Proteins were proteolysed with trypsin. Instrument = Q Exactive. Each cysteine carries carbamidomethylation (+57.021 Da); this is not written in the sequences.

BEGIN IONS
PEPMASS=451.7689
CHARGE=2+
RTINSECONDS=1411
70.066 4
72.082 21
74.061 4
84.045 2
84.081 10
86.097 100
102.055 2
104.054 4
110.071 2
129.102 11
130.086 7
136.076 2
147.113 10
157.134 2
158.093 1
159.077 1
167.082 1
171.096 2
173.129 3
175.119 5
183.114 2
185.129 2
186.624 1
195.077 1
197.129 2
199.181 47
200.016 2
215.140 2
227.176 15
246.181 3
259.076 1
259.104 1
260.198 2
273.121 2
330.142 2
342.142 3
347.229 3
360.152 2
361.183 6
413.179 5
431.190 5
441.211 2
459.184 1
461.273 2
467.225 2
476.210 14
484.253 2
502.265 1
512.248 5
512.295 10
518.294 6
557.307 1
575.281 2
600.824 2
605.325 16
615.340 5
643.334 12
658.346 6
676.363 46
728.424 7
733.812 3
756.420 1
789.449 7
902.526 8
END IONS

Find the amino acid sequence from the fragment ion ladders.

The 2+ precursor at m/z 451.7689 corresponds to a neutral mass of 901.523 Da.

Stepping through the y ions from the C-terminus, beginning from water plus a proton (19.018):
y1 147.113: +128.095 = K
y2 246.181: +99.068 = V
y3 347.229: +101.048 = T
y4 461.273: +114.044 = N
y5 518.294: +57.021 = G
y6 605.325: +87.031 = S
y7 676.363: +71.038 = A
y8 789.449: +113.086 = L/I
Last y ion to MH+: 113.08 = L/I

b-ion series, N-terminus onward, starting at 1.007 (a proton):
b2 227.176: +226.169 = possibly L/I + L/I
b ion 756.420: +529.244 = a gap, not read here
Step from the last b ion to MH+ less water: 128.10 = K

With a calculated mass of 901.523 Da, LLASGNTVK is the matched peptide. Note that the steps do not separate L from I.

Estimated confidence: 99%
Ion assignments:
m/z 147.11: y1
m/z 246.18: y2
m/z 347.23: y3
m/z 461.27: y4
m/z 518.29: y5
m/z 605.33: y6
m/z 676.36: y7
m/z 789.45: y8
m/z 227.18: b2
m/z 756.42: b8
m/z 129.10: y1-H2O
m/z 130.09: y1-NH3
m/z 658.35: y7-H2O
m/z 199.18: a2
m/z 902.53: parent
m/z 157.13: int(LA-CO)
m/z 159.08: int(AS)
m/z 185.13: int(LA)
m/z 259.10: int(SGN)
m/z 273.12: int(GNT)
m/z 330.14: int(ASGN)
m/z 360.15: int(SGNT)
m/z 72.08: imm(V)
m/z 74.06: imm(T)
m/z 84.08: imm(K-NH3)
m/z 86.10: imm(L/I)